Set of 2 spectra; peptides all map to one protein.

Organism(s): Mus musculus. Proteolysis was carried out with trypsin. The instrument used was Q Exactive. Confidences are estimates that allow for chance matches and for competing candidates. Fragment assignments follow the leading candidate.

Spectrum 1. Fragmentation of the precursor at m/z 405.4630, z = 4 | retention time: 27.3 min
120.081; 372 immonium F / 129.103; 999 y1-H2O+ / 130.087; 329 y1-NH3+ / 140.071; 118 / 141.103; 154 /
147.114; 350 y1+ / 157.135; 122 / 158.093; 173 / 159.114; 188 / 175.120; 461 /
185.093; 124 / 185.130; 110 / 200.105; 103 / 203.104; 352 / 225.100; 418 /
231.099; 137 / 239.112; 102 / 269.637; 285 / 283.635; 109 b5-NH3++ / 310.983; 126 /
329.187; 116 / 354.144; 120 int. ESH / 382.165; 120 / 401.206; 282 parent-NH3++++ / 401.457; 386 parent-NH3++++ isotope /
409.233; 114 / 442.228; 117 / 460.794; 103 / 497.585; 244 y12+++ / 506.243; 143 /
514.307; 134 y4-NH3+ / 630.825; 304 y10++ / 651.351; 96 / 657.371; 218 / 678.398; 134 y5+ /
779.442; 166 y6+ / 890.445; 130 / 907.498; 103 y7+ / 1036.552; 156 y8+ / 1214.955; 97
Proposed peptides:
- KTESHEQTFRVEK | very strong

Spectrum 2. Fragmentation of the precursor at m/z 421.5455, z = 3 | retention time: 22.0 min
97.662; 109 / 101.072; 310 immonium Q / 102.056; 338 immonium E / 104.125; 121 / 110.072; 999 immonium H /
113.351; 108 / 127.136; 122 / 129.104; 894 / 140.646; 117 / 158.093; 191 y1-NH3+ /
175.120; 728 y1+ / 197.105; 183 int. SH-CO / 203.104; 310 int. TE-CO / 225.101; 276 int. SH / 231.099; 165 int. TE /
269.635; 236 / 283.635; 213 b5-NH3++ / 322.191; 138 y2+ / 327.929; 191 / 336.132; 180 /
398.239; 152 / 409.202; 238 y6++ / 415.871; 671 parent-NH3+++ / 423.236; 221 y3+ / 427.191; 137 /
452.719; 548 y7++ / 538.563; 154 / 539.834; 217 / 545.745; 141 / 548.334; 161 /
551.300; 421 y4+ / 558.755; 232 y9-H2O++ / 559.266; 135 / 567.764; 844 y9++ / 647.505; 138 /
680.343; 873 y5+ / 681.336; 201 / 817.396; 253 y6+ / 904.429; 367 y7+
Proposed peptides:
- KTESHEQTFR | very strong

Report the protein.
Factor VII-activating protease (Habp2, Q8K0D2).

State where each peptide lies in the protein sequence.
KTESHEQTFR (380-389), KTESHEQTFRVEK (380-392).

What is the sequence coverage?
Sequence coverage is 2% (13 of 558 residues).